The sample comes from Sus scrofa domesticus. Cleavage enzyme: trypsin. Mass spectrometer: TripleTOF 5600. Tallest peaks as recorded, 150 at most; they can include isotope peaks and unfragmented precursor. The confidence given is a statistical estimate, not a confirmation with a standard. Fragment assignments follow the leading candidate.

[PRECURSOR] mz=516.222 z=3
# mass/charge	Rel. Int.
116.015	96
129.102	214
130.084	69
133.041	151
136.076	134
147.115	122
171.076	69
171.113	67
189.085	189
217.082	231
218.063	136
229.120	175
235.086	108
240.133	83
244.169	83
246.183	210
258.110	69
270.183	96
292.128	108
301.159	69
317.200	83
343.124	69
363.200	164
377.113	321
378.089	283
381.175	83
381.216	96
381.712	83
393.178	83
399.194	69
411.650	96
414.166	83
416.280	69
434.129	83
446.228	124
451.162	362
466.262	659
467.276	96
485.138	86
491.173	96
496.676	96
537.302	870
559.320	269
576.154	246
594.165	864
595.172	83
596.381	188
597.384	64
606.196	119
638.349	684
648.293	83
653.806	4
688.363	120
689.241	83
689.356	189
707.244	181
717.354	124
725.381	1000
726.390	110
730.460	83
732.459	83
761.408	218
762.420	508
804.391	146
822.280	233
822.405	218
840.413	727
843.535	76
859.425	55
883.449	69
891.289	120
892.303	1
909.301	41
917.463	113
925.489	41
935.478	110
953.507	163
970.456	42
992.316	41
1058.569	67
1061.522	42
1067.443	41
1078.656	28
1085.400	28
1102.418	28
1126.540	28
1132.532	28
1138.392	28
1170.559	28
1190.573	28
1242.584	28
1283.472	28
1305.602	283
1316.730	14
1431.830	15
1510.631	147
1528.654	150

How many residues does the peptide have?
14 amino acid residues.

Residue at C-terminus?
That is lysine (K).

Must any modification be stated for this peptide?
Yes. Mods: carbamidomethylation on C3 and carbamidomethylation on C5.

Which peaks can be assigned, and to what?
147.115 = y1 +K | 246.183 = y2 +V | 466.262 = y4 +GY | 537.302 = y5 +A | 638.349 = y6 +T | 725.381 = y7 +S | 363.200 = y7^2 | 840.413 = y8 +D | 953.507 = y9 +L | 1170.559 = y11 +GC[Carbamidomethyl] | 217.082 = b2 +SE | 377.113 = b3 +C[Carbamidomethyl] | 434.129 = b4 +G | 594.165 = b5 +C[Carbamidomethyl] | 707.244 = b6 +L | 822.280 = b7 +D | 909.301 = b8 +S | 1138.392 = b11 +TAG | 129.102 = y1-18 | 130.084 = y1-17 | 822.405 = y8-18 | 935.478 = y9-18 | 576.154 = b5-18 | 689.241 = b6-18 | 891.289 = b8-18 | 1283.472 = b12-18 | 189.085 = a2 | 229.120 = int. LD | 292.128 = int. AGY | 378.089 = int. C[Carbamidomethyl]GC[Carbamidomethyl] | 393.178 = int. TAGY | 491.173 = int. C[Carbamidomethyl]GC[Carbamidomethyl]L | 133.041 = immonium C(cam) | 136.076 = immonium Y | 595.172 = b5 isotope | 726.390 = y7 isotope

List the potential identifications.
{"SEC[Carbamidomethyl]GC[Carbamidomethyl]LDSTAGYVK": "almost certain, 99%"}

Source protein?
Zonadhesin (ZAN, Q28983), residues 1121 to 1134 (other genes whose proteins hold it: 8).